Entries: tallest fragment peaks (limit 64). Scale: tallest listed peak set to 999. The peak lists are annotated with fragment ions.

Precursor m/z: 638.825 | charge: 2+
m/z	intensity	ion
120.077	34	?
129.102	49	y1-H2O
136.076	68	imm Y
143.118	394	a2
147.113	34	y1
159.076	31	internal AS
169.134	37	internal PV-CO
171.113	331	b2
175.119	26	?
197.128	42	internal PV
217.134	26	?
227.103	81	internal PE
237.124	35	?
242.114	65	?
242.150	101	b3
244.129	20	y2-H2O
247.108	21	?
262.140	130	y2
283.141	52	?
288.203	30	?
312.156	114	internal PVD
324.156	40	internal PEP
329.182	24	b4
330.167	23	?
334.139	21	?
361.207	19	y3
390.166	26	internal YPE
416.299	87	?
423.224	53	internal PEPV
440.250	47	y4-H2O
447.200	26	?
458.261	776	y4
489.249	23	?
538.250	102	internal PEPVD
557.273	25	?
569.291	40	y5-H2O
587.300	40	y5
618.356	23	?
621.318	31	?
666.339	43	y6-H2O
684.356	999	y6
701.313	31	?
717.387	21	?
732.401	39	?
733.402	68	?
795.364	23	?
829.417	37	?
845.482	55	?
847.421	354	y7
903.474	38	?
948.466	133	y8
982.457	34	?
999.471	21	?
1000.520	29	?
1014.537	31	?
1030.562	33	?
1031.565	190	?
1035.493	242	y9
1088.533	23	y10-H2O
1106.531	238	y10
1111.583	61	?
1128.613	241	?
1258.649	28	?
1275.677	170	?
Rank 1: GIASTYPEPVDK
Assignment confidence: 99%
Could also be: -
Molecular formula: C57H89N13O20
Monoisotopic mass: 1275.6347 Da
Explained intensity: 73%
Cleavages seen: 10 of 11
Further peaks fit a co-eluting peptide: FPGQLNSDLRK/2 at m/z 637.85, with y3 416.299, y5 618.356, y6 732.401, y7 845.482, y9 1030.562

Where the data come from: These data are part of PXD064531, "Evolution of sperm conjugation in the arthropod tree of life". Sample conditions: organism: Cuerna striata; material: spermatostyles (pooled from several males); extract: SDS-PAGE gel slice, in-gel tryptic digest; fraction: gel slice 2. Proteolysis: trypsin. Instrument | Orbitrap Fusion Lumos.